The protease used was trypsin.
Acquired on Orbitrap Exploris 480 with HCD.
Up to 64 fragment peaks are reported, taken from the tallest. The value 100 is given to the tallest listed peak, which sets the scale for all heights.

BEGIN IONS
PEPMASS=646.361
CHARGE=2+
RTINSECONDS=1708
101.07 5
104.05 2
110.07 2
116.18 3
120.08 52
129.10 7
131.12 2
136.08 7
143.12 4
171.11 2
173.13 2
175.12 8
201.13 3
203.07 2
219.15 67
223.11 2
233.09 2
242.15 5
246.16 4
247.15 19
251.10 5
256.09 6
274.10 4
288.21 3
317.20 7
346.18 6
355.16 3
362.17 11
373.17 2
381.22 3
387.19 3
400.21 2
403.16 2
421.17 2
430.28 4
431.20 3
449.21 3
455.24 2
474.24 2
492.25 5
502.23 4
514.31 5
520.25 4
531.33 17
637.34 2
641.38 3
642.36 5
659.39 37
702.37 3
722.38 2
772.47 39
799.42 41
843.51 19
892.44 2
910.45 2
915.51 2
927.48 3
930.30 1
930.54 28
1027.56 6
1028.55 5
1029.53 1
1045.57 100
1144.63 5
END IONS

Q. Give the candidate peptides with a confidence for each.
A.
  FVDSAIQTLAAR (confident)

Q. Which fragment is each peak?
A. {"imm(Q)": 101.07, "imm(F)": 120.08, "y1": 175.12, "internal-DS": 203.07, "a2": 219.15, "internal-IQ": 242.15, "y2": 246.16, "b2": 247.15, "internal-DSA-H2O": 256.09, "internal-DSA": 274.10, "y3": 317.20, "b3": 362.17, "internal-VDSA": 373.17, "y4": 430.28, "b4-H2O": 431.20, "b4": 449.21, "a5": 492.25, "b5-H2O": 502.23, "y5-NH3": 514.31, "b5": 520.25, "y5": 531.33, "y6-H2O": 641.38, "y6-NH3": 642.36, "y6": 659.39, "y7": 772.47, "y8": 843.51, "y9": 930.54, "y10-H2O": 1027.56, "b10-H2O": 1028.55, "b10-NH3": 1029.53, "y10": 1045.57, "y11": 1144.63}

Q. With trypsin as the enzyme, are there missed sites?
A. No site was missed.

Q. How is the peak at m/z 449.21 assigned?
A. That peak, m/z 449.21, is b4: the first 4 residues (FVDS), charge 1+.

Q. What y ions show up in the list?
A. y1, y2, y3, y4, y5, y6, y7, y8, y9, y10 and y11.

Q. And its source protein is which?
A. Probable chemoreceptor glutamine deamidase CheD (cheD, A0A4P6I577, Solidesulfovibrio carbinolicus), residues 75 to 86.